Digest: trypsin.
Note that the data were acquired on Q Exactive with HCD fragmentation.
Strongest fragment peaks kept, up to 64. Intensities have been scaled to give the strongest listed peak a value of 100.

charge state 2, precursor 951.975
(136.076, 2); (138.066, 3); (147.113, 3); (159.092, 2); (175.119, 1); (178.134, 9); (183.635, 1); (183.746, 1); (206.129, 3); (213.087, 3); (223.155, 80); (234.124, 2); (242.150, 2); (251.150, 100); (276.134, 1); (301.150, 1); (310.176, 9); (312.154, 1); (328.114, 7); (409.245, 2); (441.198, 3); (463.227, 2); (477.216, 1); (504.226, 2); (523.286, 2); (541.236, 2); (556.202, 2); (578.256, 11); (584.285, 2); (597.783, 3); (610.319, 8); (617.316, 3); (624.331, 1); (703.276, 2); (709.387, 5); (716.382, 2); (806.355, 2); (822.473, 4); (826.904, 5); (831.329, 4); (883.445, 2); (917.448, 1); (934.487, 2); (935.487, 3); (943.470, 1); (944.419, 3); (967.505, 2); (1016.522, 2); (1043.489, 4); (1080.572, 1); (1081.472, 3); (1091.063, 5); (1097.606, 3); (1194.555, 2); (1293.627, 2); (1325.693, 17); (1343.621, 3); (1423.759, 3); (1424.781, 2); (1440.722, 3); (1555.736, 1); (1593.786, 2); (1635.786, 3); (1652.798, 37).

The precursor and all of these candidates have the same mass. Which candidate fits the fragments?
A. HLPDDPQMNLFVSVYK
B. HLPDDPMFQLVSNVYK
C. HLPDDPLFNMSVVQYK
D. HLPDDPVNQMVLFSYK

B fits best. The matched b and y ions number 13 for A, 25 for B, 12 for C and 12 for D.

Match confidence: 0.99
Ions assigned:
immonium Y: 136.08
y1: 147.11
PD internal: 213.09
a2: 223.16
QL internal: 242.15
b2: 251.15
FQ internal: 276.13
VSN internal: 301.15
y2: 310.18
PDD internal: 328.11
y3: 409.25
LPDD internal: 441.20
b4: 463.23
b8(2+): 477.22
PMFQ internal: 504.23
y4: 523.29
b9(2+): 541.24
b5: 578.26
b10(2+): 597.78
y5: 610.32
PMFQL internal: 617.32
PDDPMF internal: 703.28
y6: 709.39
PMFQLV internal: 716.38
b7: 806.36
y7: 822.47
y14(2+): 826.90
y15(2+): 883.45
prec-17(2+): 943.47
y9-17: 1080.57
b9: 1081.47
y9: 1097.61
b10: 1194.56
b11: 1293.63
y11: 1325.69
y12: 1440.72
y13: 1555.74
b14: 1593.79
y14-17: 1635.79
y14: 1652.80